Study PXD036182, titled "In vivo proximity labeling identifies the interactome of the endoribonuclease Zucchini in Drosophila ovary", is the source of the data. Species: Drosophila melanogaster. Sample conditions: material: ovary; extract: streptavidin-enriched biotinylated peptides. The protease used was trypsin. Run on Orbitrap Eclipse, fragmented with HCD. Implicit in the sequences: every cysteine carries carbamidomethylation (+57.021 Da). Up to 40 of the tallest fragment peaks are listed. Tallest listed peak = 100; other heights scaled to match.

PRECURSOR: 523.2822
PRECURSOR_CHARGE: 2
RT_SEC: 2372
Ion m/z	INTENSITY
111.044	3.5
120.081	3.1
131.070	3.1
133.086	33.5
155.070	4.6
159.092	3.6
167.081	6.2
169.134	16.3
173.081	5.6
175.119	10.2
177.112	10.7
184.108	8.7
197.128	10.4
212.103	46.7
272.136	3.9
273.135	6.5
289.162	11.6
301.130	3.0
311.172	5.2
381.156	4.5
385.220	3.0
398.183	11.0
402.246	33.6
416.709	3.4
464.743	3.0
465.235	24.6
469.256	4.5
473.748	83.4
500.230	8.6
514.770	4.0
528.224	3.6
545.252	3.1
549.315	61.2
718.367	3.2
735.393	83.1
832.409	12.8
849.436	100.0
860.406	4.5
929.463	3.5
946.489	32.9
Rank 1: VPNWFLNR
Estimated confidence: high
Modifications: none
Calculated mass: 1044.5505 Da
Explained intensity: 86%
Bond coverage: 7 of 7
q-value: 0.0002
Measured neutral mass: 1044.550 Da
Peak assignments:
120.081  Imm-F
159.092  Imm-W
169.134  a2+
175.119  y1+
184.108  internal PN-CO
197.128  b2+
212.103  internal PN
272.136  y2-NH3+
273.135  internal NW-CO
289.162  y2+
301.130  internal NW
311.172  b3+
385.220  y3-NH3+
398.183  internal PNW
402.246  y3+
416.709  y6-NH3++
465.235  y7-NH3++
473.748  y7++
514.770  precursor-NH3++
545.252  internal PNWF
549.315  y4+
718.367  y5-NH3+
735.393  y5+
832.409  y6-NH3+
849.436  y6+
929.463  y7-NH3+
946.489  y7+